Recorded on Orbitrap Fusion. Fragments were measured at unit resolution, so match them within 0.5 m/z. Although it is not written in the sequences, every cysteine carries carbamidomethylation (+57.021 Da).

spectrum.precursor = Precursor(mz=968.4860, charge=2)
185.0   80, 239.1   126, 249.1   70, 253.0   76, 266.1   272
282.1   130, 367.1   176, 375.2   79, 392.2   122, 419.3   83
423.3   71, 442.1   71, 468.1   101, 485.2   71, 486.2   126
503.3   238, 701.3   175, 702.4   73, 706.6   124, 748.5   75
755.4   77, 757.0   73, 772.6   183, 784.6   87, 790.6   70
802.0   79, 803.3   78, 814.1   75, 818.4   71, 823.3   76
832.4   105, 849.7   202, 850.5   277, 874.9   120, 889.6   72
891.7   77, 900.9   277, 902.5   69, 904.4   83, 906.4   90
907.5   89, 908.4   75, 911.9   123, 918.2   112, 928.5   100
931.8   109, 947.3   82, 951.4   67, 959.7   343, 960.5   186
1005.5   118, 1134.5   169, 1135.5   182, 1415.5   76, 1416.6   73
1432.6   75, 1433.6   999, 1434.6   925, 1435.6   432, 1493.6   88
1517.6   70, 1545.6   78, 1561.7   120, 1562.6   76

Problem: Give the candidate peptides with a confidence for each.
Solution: K[Label:13C(6)15N(2)]THQPSDEVGTSIEHPR[Label:13C(6)15N(4)]
Reliability: secure
Also possible: -

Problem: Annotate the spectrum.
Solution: [(1433.6, "y13"), (1434.6, "y13+i"), (959.7, "parent-H2O²⁺"), (900.9, "y16²⁺"), (503.3, "b4"), (960.5, "parent-NH3²⁺"), (772.6, "y14-H2O²⁺"), (1134.5, "y10"), (282.1, "y2"), (486.2, "b4-NH3"), (1561.7, "y14"), (1005.5, "y9"), (832.4, "y7-NH3"), (906.4, "y8"), (419.3, "y3"), (185.0, "y1"), (375.2, "b3"), (1415.5, "y13-H2O"), (1562.6, "y14+i"), (748.5, "y6"), (485.2, "b4-H2O"), (1517.6, "b14")]

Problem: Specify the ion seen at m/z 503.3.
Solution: m/z 503.3, ion b4, the first 4 residues (KTHQ), charge 1+.

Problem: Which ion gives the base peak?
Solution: The ion y13 gives the peak at m/z 1433.6; it corresponds to the last 13 residues (PSDEVGTSIEHPR), charge 1+.

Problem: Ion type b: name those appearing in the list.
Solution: b3, b4 and b14.